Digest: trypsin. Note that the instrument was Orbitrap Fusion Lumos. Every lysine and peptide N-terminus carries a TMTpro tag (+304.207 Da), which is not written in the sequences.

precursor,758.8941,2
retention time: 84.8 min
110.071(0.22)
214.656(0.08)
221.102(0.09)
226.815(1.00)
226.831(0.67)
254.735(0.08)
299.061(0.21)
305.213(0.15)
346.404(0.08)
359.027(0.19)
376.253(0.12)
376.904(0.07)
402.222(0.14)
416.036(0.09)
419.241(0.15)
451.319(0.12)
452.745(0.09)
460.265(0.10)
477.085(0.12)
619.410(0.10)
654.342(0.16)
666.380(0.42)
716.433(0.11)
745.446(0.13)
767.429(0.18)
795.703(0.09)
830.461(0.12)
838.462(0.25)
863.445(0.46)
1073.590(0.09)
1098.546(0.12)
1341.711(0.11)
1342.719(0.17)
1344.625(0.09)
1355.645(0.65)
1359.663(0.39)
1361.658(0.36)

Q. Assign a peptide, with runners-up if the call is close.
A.
- AYDLAMEMIR (99%)

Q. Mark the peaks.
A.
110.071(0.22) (unassigned)
214.656(0.08) (unassigned)
221.102(0.09) (unassigned)
226.815(1.00) (unassigned)
226.831(0.67) (unassigned)
254.735(0.08) (unassigned)
299.061(0.21) (unassigned)
305.213(0.15) (whole tag)
346.404(0.08) (unassigned)
359.027(0.19) (unassigned)
376.253(0.12) (b1)
376.904(0.07) (unassigned)
402.222(0.14) (y3-NH3)
416.036(0.09) (unassigned)
419.241(0.15) (y3)
451.319(0.12) (unassigned)
452.745(0.09) (unassigned)
460.265(0.10) (unassigned)
477.085(0.12) (unassigned)
619.410(0.10) (unassigned)
654.342(0.16) (b3)
666.380(0.42) (unassigned)
716.433(0.11) (unassigned)
745.446(0.13) (unassigned)
767.429(0.18) (b4)
795.703(0.09) (unassigned)
830.461(0.12) (unassigned)
838.462(0.25) (b5)
863.445(0.46) (y7)
1073.590(0.09) (unassigned)
1098.546(0.12) (b7)
1341.711(0.11) (unassigned)
1342.719(0.17) (unassigned)
1344.625(0.09) (unassigned)
1355.645(0.65) (unassigned)
1359.663(0.39) (unassigned)
1361.658(0.36) (unassigned)